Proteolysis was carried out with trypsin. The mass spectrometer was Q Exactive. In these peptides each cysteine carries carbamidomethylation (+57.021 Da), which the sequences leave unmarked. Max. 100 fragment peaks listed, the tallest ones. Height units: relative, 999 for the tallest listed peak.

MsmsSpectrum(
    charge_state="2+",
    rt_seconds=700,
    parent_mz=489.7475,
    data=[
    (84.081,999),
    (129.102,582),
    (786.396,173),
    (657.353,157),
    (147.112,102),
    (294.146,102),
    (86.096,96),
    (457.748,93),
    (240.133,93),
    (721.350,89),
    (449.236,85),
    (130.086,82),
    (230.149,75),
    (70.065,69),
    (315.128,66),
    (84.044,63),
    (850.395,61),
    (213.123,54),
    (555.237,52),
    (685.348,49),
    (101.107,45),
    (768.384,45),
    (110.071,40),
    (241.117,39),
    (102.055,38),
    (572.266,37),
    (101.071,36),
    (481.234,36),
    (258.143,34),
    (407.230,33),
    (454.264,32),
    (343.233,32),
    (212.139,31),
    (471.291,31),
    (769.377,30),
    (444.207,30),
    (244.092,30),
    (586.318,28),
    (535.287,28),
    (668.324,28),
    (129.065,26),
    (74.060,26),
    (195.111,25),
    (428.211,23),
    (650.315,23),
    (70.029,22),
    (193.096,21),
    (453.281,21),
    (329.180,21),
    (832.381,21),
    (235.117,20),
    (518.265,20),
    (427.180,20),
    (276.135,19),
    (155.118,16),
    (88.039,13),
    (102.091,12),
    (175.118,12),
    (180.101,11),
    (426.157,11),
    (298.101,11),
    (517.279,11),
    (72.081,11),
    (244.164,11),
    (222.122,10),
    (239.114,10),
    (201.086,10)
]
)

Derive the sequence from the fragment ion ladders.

Given a precursor m/z of 489.7475 and a charge of 2+, the neutral mass equals 977.480 Da.

With water plus a proton (19.018) as the starting point, the y ladder from the C-terminus reads:
y1 147.112: +128.094 = K
y2 294.146: +147.034 = M(+15.99)
y3 407.230: +113.084 = L/I
y4 535.287: +128.057 = Q
y5 650.315: +115.028 = D
y6 721.350: +71.035 = A
y7 850.395: +129.045 = E
Remainder from the last y ion to MH+: 128.09 = K

Reading from the N-terminal end, the b series starts at a proton (1.007):
b2 258.143: +257.136 = perhaps A + W, or E + K, or R + T (order unknown)
b3 329.180: +71.037 = A
b4 444.207: +115.027 = D
b5 572.266: +128.059 = Q
b6 685.348: +113.082 = L/I
b7 832.381: +147.033 = M(+15.99)
Interval from the last b ion to the full peptide (MH+ less H2O): 128.10 = K

Match: KEADQLM(ox)K, calculated mass 977.485 Da. The masses do not tell L from I, so that choice is not read from the ladders.

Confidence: secure
Assigned peaks: 84.04 Imm-E-H2O, 84.08 Imm-K-NH3, 86.10 Imm-L/I, 88.04 Imm-D, 101.07 Imm-Q, 101.11 a1, 102.06 Imm-E, 129.10 y1-H2O, 130.09 y1-NH3, 147.11 y1, 230.15 a2, 240.13 b2-H2O, 241.12 b2-NH3, 258.14 b2, 276.14 y2-H2O, 294.15 y2, 315.13 ADQ internal, 329.18 b3, 343.23 y3-CH4SO, 407.23 y3, 427.18 b4-NH3, 428.21 ADQL internal, 444.21 b4, 457.75 prec-CH4SO++, 471.29 y4-CH4SO, 481.23 prec-NH3++, 517.28 y4-H2O, 518.27 y4-NH3, 535.29 y4, 555.24 b5-NH3, 572.27 b5, 586.32 y5-CH4SO, 650.32 y5, 657.35 a6, 668.32 b6-NH3, 685.35 b6, 721.35 y6, 768.38 b7-CH4SO, 786.40 y7-CH4SO, 832.38 b7, 850.40 y7